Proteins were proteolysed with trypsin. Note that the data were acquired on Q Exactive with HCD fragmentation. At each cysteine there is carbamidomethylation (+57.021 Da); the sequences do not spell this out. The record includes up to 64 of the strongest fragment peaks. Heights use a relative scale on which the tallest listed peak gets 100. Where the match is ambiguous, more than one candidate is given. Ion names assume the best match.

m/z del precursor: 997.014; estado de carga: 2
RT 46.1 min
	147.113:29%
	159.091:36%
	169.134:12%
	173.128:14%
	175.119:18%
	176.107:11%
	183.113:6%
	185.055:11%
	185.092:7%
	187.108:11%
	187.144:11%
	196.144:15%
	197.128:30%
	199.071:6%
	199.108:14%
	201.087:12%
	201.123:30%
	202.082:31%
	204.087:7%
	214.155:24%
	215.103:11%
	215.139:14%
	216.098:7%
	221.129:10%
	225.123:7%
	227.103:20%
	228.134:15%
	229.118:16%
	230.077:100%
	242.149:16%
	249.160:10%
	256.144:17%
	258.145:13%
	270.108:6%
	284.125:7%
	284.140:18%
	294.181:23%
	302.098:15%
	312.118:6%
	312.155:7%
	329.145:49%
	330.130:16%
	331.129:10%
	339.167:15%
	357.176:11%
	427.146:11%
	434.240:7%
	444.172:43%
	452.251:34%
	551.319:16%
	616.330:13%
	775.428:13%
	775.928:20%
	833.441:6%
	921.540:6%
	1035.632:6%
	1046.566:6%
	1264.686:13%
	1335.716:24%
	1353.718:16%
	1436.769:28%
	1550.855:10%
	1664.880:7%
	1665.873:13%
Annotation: y1 147.113, int(DV-28) 187.108, int(LT-28) 187.144, int(LT-18) 197.128, int(DL-28) 201.123, a2 202.082, int(DV) 215.103, int(LT) 215.139, int(DL) 229.118, b2 230.077, int(KE) 258.145, y2 294.181, int(ADD) 302.098, b3-17 312.118, b3 329.145, int(DVD) 330.130, b4-17 427.146, y4-18 434.240, b4 444.172, y4 452.251, y5 551.319, y14^2 775.428, y14^2 isotope 775.928, y8 921.540, y11 1264.686, y12 1335.716, y13 1436.769, y15 1664.880, y15 isotope 1665.873
First choice: NDVDLTADDLKELVGTFK [very strong]
PTMs: none | Chemical formula: C87H141N21O32 | Monoisotopic mass: 1992.0052 Da | Matched intensity: 60% | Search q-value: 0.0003 | Neutral mass: 1992.013 Da